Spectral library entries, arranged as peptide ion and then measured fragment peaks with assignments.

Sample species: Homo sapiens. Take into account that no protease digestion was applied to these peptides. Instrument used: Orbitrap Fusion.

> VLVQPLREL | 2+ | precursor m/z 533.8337
pico 110.071 intens. 3
pico 112.244 intens. 1
pico 112.756 intens. 1
pico 113.678 intens. 1
pico 115.766 intens. 1
pico 117.404 intens. 1
pico 120.080 intens. 5
pico 129.102 intens. 5
pico 133.086 intens. 12
pico 136.075 intens. 4
pico 143.118 intens. 2
pico 165.338 intens. 2
pico 173.479 intens. 6
pico 173.488 intens. 4
pico 178.255 intens. 2
pico 183.112 intens. 2
pico 185.164 intens. 26 a(2)
pico 187.143 intens. 3
pico 197.127 intens. 2
pico 200.139 intens. 9 VQ-CO internal
pico 205.088 intens. 2
pico 213.160 intens. 27 b(2)
pico 221.084 intens. 2
pico 225.042 intens. 4
pico 228.134 intens. 7 VQ internal
pico 239.095 intens. 6
pico 265.288 intens. 2
pico 267.109 intens. 2
pico 298.175 intens. 2
pico 299.061 intens. 3
pico 304.808 intens. 2
pico 312.227 intens. 3 b(3)
pico 314.194 intens. 3 y(5)++
pico 369.217 intens. 5 y(6)-H2O++
pico 398.203 intens. 5
pico 417.245 intens. 5 y(3)
pico 445.506 intens. 3
pico 610.359 intens. 6 y(5)-NH3
pico 621.332 intens. 7
pico 627.384 intens. 100 y(5)
pico 655.937 intens. 4
pico 692.414 intens. 4
pico 720.407 intens. 4
pico 737.430 intens. 8 y(6)-H2O
pico 738.416 intens. 18 y(6)-NH3
pico 752.431 intens. 6
pico 755.441 intens. 36 y(6)
pico 854.510 intens. 72 y(7)
pico 865.513 intens. 5
pico 961.622 intens. 4
pico 967.591 intens. 7 y(8)
Probability: 99%

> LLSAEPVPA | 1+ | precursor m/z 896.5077
pico 142.822 intens. 3
pico 152.720 intens. 3
pico 157.833 intens. 3
pico 159.076 intens. 7
pico 169.133 intens. 17
pico 171.390 intens. 4
pico 173.484 intens. 36
pico 178.053 intens. 4
pico 185.417 intens. 3
pico 187.107 intens. 100 y(2)
pico 197.128 intens. 17
pico 199.180 intens. 8 a(2)
pico 219.290 intens. 4
pico 227.102 intens. 10
pico 227.175 intens. 9 b(2)
pico 243.133 intens. 5
pico 253.227 intens. 5
pico 254.149 intens. 4
pico 257.047 intens. 4
pico 288.118 intens. 22 SAE internal
pico 291.630 intens. 4
pico 296.196 intens. 10
pico 310.213 intens. 11
pico 312.489 intens. 5
pico 314.170 intens. 4
pico 314.207 intens. 8 b(3)
pico 367.234 intens. 10 b(4)-H2O
pico 373.208 intens. 9
pico 385.170 intens. 12 SAEP internal
pico 385.243 intens. 5 b(4)
pico 395.301 intens. 6
pico 401.202 intens. 32 LSAE internal
pico 407.458 intens. 5
pico 421.278 intens. 6
pico 423.296 intens. 9
pico 457.219 intens. 5
pico 484.240 intens. 10
pico 486.293 intens. 7 a(5)
pico 496.277 intens. 6 b(5)-H2O
pico 514.285 intens. 12 b(5)
pico 568.279 intens. 6
pico 568.332 intens. 11
pico 597.322 intens. 6
pico 611.340 intens. 7 b(6)
pico 680.123 intens. 6
pico 693.042 intens. 6
pico 710.403 intens. 9 b(7)
pico 787.418 intens. 6
pico 804.443 intens. 16
pico 816.341 intens. 7
pico 821.492 intens. 6
pico 868.443 intens. 9
pico 877.689 intens. 7
Probability: 99%

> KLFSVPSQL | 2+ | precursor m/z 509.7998
pico 101.071 intens. 13 immonium Q
pico 110.071 intens. 69
pico 120.080 intens. 15 immonium F
pico 129.102 intens. 13
pico 132.101 intens. 16 y(1)
pico 136.075 intens. 5
pico 143.117 intens. 5
pico 167.081 intens. 7
pico 173.092 intens. 4
pico 173.481 intens. 17
pico 183.149 intens. 8
pico 185.092 intens. 8
pico 189.123 intens. 4
pico 197.128 intens. 6
pico 202.118 intens. 5
pico 216.098 intens. 5
pico 223.155 intens. 28
pico 242.150 intens. 14 y(2)-H2O
pico 243.134 intens. 19 y(2)-NH3
pico 251.150 intens. 29
pico 260.161 intens. 12 y(2)
pico 295.140 intens. 13
pico 312.156 intens. 5
pico 316.164 intens. 5
pico 329.183 intens. 4 y(3)-H2O
pico 330.165 intens. 8 y(3)-NH3
pico 338.182 intens. 8
pico 340.151 intens. 5
pico 347.192 intens. 8 y(3)
pico 371.244 intens. 9 b(3)-H2O
pico 378.693 intens. 10
pico 382.243 intens. 9
pico 387.698 intens. 15
pico 389.253 intens. 10 b(3)
pico 427.219 intens. 6 y(4)-NH3
pico 437.214 intens. 9
pico 444.244 intens. 21 y(4)
pico 453.740 intens. 11
pico 465.321 intens. 10
pico 506.237 intens. 6
pico 522.304 intens. 6
pico 524.247 intens. 11
pico 526.053 intens. 5
pico 540.316 intens. 9
pico 547.360 intens. 20 a(5)
pico 550.299 intens. 8
pico 557.265 intens. 8
pico 557.344 intens. 27 b(5)-H2O
pico 574.238 intens. 5
pico 575.355 intens. 100 b(5)
pico 580.844 intens. 5
pico 609.338 intens. 10
pico 619.319 intens. 43
pico 625.294 intens. 16
pico 637.331 intens. 70
pico 674.336 intens. 12
pico 741.430 intens. 13 b(7)-H2O
pico 746.392 intens. 16
pico 750.407 intens. 7
pico 756.376 intens. 7
pico 757.457 intens. 28
pico 768.425 intens. 7
pico 887.496 intens. 9 b(8)
pico 900.495 intens. 6
Probability: 99%

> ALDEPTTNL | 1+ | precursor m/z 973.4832
pico 157.133 intens. 15 a(2)
pico 167.081 intens. 4
pico 171.112 intens. 10
pico 173.481 intens. 12
pico 181.097 intens. 16
pico 185.091 intens. 7
pico 185.128 intens. 15 b(2)
pico 199.107 intens. 16
pico 209.091 intens. 5
pico 216.097 intens. 21
pico 217.081 intens. 7
pico 227.102 intens. 4
pico 229.118 intens. 8
pico 245.076 intens. 29
pico 246.144 intens. 12 y(2)
pico 264.133 intens. 13
pico 282.107 intens. 6
pico 282.144 intens. 45
pico 284.159 intens. 6
pico 295.139 intens. 10
pico 300.155 intens. 61 b(3)
pico 313.150 intens. 7
pico 318.129 intens. 6
pico 329.180 intens. 7 y(3)-H2O
pico 330.165 intens. 13
pico 342.129 intens. 15 DEP internal
pico 347.192 intens. 18 y(3)
pico 358.160 intens. 7 LDE internal
pico 369.177 intens. 6
pico 375.166 intens. 6
pico 386.155 intens. 5
pico 393.175 intens. 9
pico 396.187 intens. 11
pico 397.171 intens. 14
pico 400.181 intens. 4
pico 401.202 intens. 14 a(4)
pico 411.185 intens. 7 b(4)-H2O
pico 412.218 intens. 5
pico 414.197 intens. 28 PTTN internal
pico 415.181 intens. 57
pico 425.165 intens. 8
pico 429.198 intens. 20 b(4)
pico 432.208 intens. 10
pico 448.240 intens. 4 y(4)
pico 490.192 intens. 6
pico 492.244 intens. 5
pico 499.286 intens. 5
pico 500.270 intens. 21
pico 508.202 intens. 11
pico 509.271 intens. 10
pico 510.253 intens. 6
pico 526.213 intens. 12
pico 527.282 intens. 15 y(5)-H2O
pico 528.265 intens. 18 y(5)-NH3
pico 545.292 intens. 100 y(5)
pico 581.291 intens. 7
pico 597.251 intens. 6
pico 599.303 intens. 8
pico 616.256 intens. 7
pico 692.323 intens. 9
pico 710.331 intens. 7 b(7)-H2O
pico 728.344 intens. 4 b(7)
pico 747.350 intens. 11
pico 807.349 intens. 5
Probability: 99%

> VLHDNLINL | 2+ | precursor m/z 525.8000
pico 110.071 intens. 9 immonium H
pico 120.080 intens. 10
pico 129.102 intens. 8
pico 132.101 intens. 24 y(1)
pico 136.075 intens. 15
pico 166.086 intens. 4
pico 173.128 intens. 4
pico 173.479 intens. 11
pico 173.489 intens. 3
pico 183.112 intens. 5
pico 187.107 intens. 10
pico 199.180 intens. 10 LI-CO internal
pico 200.139 intens. 5
pico 201.123 intens. 4
pico 211.107 intens. 7
pico 212.091 intens. 17
pico 227.175 intens. 6 LI internal
pico 228.134 intens. 7 y(2)-H2O
pico 229.117 intens. 21 y(2)-NH3
pico 230.076 intens. 5 DN internal
pico 235.144 intens. 3
pico 246.145 intens. 10 y(2)
pico 251.150 intens. 8 LH internal
pico 253.093 intens. 6 HD internal
pico 277.084 intens. 3
pico 284.009 intens. 4
pico 324.178 intens. 5
pico 332.692 intens. 7
pico 343.161 intens. 6 DNL internal
pico 346.106 intens. 3
pico 350.218 intens. 10 b(3)
pico 366.302 intens. 4
pico 367.135 intens. 7 HDN internal
pico 377.111 intens. 5
pico 380.721 intens. 4
pico 411.222 intens. 4
pico 452.224 intens. 7
pico 465.245 intens. 15 b(4)
pico 467.223 intens. 6
pico 471.847 intens. 3
pico 480.220 intens. 20 LHDN internal
pico 486.620 intens. 5
pico 507.847 intens. 4
pico 508.215 intens. 7
pico 551.292 intens. 4 a(5)
pico 562.263 intens. 7 b(5)-NH3
pico 565.297 intens. 6
pico 576.277 intens. 7
pico 579.288 intens. 50 b(5)
pico 593.304 intens. 18
pico 595.284 intens. 26
pico 647.348 intens. 8
pico 664.377 intens. 25 a(6)
pico 675.345 intens. 11 b(6)-NH3
pico 686.417 intens. 21
pico 692.371 intens. 100 b(6)
pico 696.393 intens. 8
pico 706.389 intens. 6
pico 805.453 intens. 15 b(7)
pico 825.959 intens. 5
pico 839.871 intens. 4
pico 919.492 intens. 11 b(8)
pico 949.711 intens. 5
pico 1051.500 intens. 7
Probability: 99%